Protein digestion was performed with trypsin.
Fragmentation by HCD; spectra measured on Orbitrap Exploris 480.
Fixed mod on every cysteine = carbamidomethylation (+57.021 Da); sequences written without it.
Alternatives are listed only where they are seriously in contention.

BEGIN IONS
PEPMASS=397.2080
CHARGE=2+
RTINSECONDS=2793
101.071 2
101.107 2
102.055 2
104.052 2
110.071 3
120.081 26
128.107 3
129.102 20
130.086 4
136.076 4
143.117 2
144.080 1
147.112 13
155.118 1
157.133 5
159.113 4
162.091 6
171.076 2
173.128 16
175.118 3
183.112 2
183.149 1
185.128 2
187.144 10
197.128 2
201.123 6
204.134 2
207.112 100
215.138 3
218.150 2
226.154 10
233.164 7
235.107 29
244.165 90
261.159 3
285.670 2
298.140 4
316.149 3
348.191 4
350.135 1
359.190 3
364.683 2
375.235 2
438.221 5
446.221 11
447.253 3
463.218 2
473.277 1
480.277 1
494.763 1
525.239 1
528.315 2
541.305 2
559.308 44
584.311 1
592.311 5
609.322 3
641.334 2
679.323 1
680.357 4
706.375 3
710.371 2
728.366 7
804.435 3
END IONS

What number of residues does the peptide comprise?
7 residues.

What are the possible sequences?
SFLSDPK, confident, 99%

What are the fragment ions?
147.112 [y1 +K], 244.165 [y2 +P], 359.190 [y3 +D], 446.221 [y4 +S], 559.308 [y5 +L], 706.375 [y6 +F], 235.107 [b2 +SF], 348.191 [b3 +L], 129.102 [y1-18], 130.086 [y1-17], 226.154 [y2-18], 207.112 [a2], 173.128 [internal LS-28], 183.112 [internal LS-18], 201.123 [internal LS], 233.164 [internal FL-28], 261.159 [internal FL], 298.140 [internal LSD-18], 316.149 [internal LSD], 463.218 [internal FLSD], 101.107 [immonium K], 120.081 [immonium F]

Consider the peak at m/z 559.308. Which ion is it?
The peak at m/z 559.308 comes from y5, that is, the last 5 residues (LSDPK), charge 1+.

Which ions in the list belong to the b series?
b2 and b3.

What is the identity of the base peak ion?
It is a2 at m/z 207.112: the first 2 residues (SF), charge 1+, minus CO.

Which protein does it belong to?
GMP synthase (DW782_08405, A0A3R6DWB8, Parabacteroides distasonis), residues 103 to 109; the same sequence is also encoded elsewhere (other genes: 5).